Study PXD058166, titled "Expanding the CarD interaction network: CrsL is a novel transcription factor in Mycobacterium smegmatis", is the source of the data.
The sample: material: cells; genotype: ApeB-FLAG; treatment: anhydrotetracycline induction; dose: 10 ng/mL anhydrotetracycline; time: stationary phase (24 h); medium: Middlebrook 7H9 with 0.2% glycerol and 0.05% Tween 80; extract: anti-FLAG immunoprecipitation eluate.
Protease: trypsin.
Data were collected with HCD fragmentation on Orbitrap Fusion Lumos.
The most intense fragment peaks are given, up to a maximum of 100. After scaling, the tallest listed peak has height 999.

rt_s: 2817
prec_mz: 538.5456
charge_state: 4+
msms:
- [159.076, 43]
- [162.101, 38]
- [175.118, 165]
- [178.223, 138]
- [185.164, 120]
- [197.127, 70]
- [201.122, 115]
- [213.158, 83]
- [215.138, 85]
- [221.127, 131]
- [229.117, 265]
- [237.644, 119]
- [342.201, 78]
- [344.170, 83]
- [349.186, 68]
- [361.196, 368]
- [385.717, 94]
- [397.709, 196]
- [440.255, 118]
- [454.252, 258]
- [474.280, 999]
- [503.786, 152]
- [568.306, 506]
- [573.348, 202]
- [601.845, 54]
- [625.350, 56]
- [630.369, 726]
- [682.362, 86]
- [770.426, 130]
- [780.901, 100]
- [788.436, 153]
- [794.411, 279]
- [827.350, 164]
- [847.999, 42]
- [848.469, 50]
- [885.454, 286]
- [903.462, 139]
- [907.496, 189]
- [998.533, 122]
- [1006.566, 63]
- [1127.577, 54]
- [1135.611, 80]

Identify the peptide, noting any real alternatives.
AKHGISAEIVEIDGTGVLWR
Est. probability: 99%
Other possibilities: none found

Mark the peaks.
y3 474.280 | y5 630.369 | b11++ 568.306 | y2 361.196 | y8-H2O 885.454 | b8 794.411 | internal VE 229.117 | b9++ 454.252 | y4 573.348 | b8++ 397.709 | b9 907.496 | y1 175.118 | y7 788.436 | b10++ 503.786 | y8 903.462 | y7-H2O 770.426 | y9-H2O 998.533 | internal IV-CO 185.164 | y3++ 237.644 | internal IS 201.122 | b16-H2O++ 780.901 | y7-H2O++ 385.717 | b13++ 682.362 | internal IV 213.158 | y2-NH3 344.170 | b11 1135.611 | internal EIV 342.201 | b10 1006.566 | y10-H2O 1127.577 | internal SA 159.076

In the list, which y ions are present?
y1, y2, y3, y4, y5, y7 and y8.